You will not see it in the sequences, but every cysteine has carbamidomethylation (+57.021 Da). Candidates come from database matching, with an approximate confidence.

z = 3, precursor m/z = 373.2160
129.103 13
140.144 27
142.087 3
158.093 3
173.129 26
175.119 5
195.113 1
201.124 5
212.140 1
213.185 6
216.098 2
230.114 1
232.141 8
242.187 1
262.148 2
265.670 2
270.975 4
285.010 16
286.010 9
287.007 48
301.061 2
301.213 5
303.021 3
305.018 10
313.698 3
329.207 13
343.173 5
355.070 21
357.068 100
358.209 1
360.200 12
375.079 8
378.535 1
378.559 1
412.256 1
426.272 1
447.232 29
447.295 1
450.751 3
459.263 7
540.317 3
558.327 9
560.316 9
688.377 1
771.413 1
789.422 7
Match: SLKTQLSQGR [confident]
Theoretical neutral mass: 1116.6251 Da
Matched intensity: 31%
Cleavages seen: 8 of 9
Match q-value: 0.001
Organism: Homo sapiens
Precursor neutral mass: 1116.626 Da
Peaks accounted for: 158.093 [y(1)-NH3], 173.129 [a(2)], 175.119 [y(1)], 201.124 [b(2)], 232.141 [y(2)], 343.173 [y(3)-NH3], 358.209 [int. KTQ], 360.200 [y(3)], 412.256 [b(4)-H2O], 447.232 [y(4)], 450.751 [y(8)-NH3++], 459.263 [y(8)++], 540.317 [b(5)-H2O], 558.327 [b(5)], 560.316 [y(5)], 688.377 [y(6)], 771.413 [y(7)-H2O], 789.422 [y(7)]

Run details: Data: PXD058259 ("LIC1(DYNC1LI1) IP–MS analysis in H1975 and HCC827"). In terms of species, the sample is from Homo sapiens. Digested with trypsin. Fragmentation | HCD.